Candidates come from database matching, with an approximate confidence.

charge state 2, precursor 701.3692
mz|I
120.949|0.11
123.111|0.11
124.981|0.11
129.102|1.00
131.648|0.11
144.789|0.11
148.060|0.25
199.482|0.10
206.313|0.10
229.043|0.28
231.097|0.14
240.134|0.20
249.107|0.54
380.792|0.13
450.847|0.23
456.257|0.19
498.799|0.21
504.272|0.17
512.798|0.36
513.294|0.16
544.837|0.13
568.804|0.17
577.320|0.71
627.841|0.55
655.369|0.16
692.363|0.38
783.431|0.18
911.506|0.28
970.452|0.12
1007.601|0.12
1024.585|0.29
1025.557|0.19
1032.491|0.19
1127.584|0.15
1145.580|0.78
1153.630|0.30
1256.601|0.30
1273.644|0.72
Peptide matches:
  KQLERQQLETE | 99%
Modifications: none; Chemical formula: C58H100N18O22; Calculated monoisotopic mass: 1400.7260 Da; Mass error: -1.5 ppm; Matched intensity: 63%; From protein: Ezrin (EZR, P15311); Residues: 316-326; Neutral mass: 1400.724 Da; Residues whose order the peaks leave open: E4-Q7
Peak assignments: 148.060 is y1, 231.097 is y2-H2O, 240.134 is b2-NH3, 249.107 is y2, 456.257 is b7 2+, 512.798 is b8 2+, 568.804 is b9-NH3 2+, 577.320 is b9 2+, 627.841 is b10 2+, 692.363 is p-H2O 2+, 911.506 is b7, 1024.585 is b8, 1032.491 is y8, 1127.584 is y9-H2O, 1145.580 is y9, 1153.630 is b9, 1256.601 is y10-NH3, 1273.644 is y10

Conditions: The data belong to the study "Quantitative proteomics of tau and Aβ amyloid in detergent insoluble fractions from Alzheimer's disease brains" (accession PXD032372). The specimen is from Homo sapiens. Recorded for this sample: material: frontal cortex; clinical group: Alzheimer's disease. The digest was prepared with Lys-N. Instrument and fragmentation method: Orbitrap Eclipse, HCD.